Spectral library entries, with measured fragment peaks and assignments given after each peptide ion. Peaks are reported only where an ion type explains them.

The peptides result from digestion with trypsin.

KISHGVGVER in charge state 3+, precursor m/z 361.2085
102.055 1 immonium E
110.072 29 immonium H
112.087 3 immonium R-NH3
129.102 34 internal-GV-CO
157.097 6 internal-GV
158.093 3 y1-NH3
167.093 1 internal-HG-CO
175.119 29 y1
195.088 7 internal-HG
197.103 7 internal-SH-CO
207.088 2 internal-SH-H2O
214.119 1 internal-GVG
224.177 1 b2-H2O
225.098 20 internal-SH
225.129 36 b4-NH3²⁺
225.160 1 b2-NH3
233.642 14 b4²⁺
253.640 16 b5-NH3²⁺
262.153 7 b5²⁺
282.120 6 internal-SHG
287.135 9 y2-NH3
294.155 1 internal-HGV
304.162 12 y2
320.172 6 internal-ISH-H2O
331.684 1 b7-NH3²⁺
338.182 4 internal-ISH
355.533 9 precursor-NH3³⁺
368.199 2 y7-H2O²⁺
377.204 43 y7²⁺
381.189 1 internal-SHGV
386.206 1 y3-NH3
403.230 7 y3
411.715 1 y8-H2O²⁺
420.720 21 y8²⁺
443.226 5 y4-NH3
460.251 100 y4
466.277 6 b4
468.256 2 y9-H2O²⁺
477.263 12 y9²⁺
506.272 9 b5-NH3
523.298 6 b5
559.320 19 y5
599.313 1 y6-NH3
616.341 67 y6
662.364 1 b7-NH3
753.398 8 y7
840.433 5 y8
Confidence: 0.99

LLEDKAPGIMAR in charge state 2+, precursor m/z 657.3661
102.055 1 immonium E
175.119 11 y1
199.180 38 a2
226.118 6 internal-APG
227.175 24 b2
243.134 3 internal-LE
244.129 8 internal-DK
315.166 3 internal-DKA
322.681 1 y6²⁺
355.161 5 internal-EDK-H2O
356.218 3 b3
358.161 4 internal-LED
373.171 5 internal-EDK
377.195 4 y3
422.247 5 y8²⁺
444.209 5 internal-EDKA
471.245 6 b4
479.759 5 y9²⁺
486.256 1 internal-LEDK
490.281 1 y4
535.275 8 y10-H2O²⁺
544.281 7 y10²⁺
547.302 4 y5
581.329 1 b5-H2O
599.341 4 b5
600.823 12 y11²⁺
627.328 3 y6-NH3
644.354 100 y6
648.360 4 precursor-H2O²⁺
648.851 5 precursor-NH3²⁺
652.365 9 b6-H2O
670.375 11 b6
715.391 50 y7
843.486 20 y8
958.513 20 y9
1069.546 4 y10-H2O
1087.554 23 y10
1200.632 1 y11
Confidence: 0.99